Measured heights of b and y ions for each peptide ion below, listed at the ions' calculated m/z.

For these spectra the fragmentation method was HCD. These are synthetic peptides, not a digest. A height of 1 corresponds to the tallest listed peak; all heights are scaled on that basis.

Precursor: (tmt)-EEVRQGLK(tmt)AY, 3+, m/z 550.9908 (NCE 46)
- 182.081[0.14] <y1>
- 253.118[0.05] <y2>
- 359.213[0.43] <b1>
- 372.216[0.14] <b4²⁺>
- 488.255[1.00] <b2>
- 582.359[0.13] <y8²⁺>
- 587.324[0.39] <b3>
- 610.376[0.24] <y3>
- 646.880[0.04] <y9²⁺>
- 723.460[0.10] <y4>
- 743.425[0.12] <b4>
- 780.482[0.20] <y5>
- 908.540[0.10] <y6>
- 1041.589[0.12] <b7>

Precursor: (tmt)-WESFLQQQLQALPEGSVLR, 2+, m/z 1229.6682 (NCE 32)
- 175.119[0.17] <y1>
- 288.203[0.03] <y2>
- 387.271[0.02] <y3>
- 416.250[0.25] <b1>
- 531.325[0.34] <y5>
- 545.292[0.35] <b2>
- 632.324[0.21] <b3>
- 660.367[0.02] <y6>
- 757.420[1.00] <y7>
- 779.393[0.29] <b4>
- 870.504[0.24] <y8>
- 892.477[0.32] <b5>
- 941.541[0.19] <y9>
- 1020.535[0.23] <b6>
- 1069.600[0.17] <y10>
- 1148.594[0.15] <b7>
- 1182.684[0.13] <y11>
- 1276.652[0.15] <b8>
- 1310.743[0.11] <y12>
- 1389.736[0.10] <b9>
- 1438.801[0.08] <y13>
- 1517.795[0.07] <b10>
- 1566.860[0.08] <y14>
- 1588.832[0.08] <b11>
- 1679.944[0.04] <y15>
- 1701.916[0.11] <b12>
- 1914.044[0.03] <y17>

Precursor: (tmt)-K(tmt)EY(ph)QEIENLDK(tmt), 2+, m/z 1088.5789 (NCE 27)
- 376.276[1.00] <y1>
- 491.303[0.16] <y2>
- 587.428[0.14] <b1>
- 604.387[0.07] <y3>
- 716.471[0.09] <b2>
- 718.430[0.17] <y4>
- 843.431[0.02] <b9²⁺>
- 847.472[0.09] <y5>
- 900.945[0.11] <b10²⁺>
- 960.556[0.09] <y6>
- 1216.602[0.08] <b5>
- 1217.657[0.03] <y8>
- 1329.686[0.07] <b6>
- 1458.728[0.08] <b7>
- 1460.687[0.03] <y9>
- 1589.730[0.05] <y10>
- 1685.855[0.06] <b9>
- 1800.882[0.32] <b10>

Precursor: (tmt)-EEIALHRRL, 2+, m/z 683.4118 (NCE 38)
- 288.203[0.21] <y2>
- 359.213[0.19] <b1>
- 439.788[0.07] <y7²⁺>
- 444.304[0.01] <y3>
- 488.255[0.28] <b2>
- 504.309[0.16] <y8²⁺>
- 539.814[0.16] <b7²⁺>
- 581.363[0.06] <y4>
- 601.339[0.19] <b3>
- 617.865[1.00] <b8²⁺>
- 672.377[0.24] <b4>
- 694.447[0.04] <y5>
- 765.484[0.06] <y6>
- 785.461[0.24] <b5>
- 878.568[0.12] <y7>
- 922.520[0.09] <b6>
- 1007.611[0.06] <y8>
- 1078.621[0.16] <b7>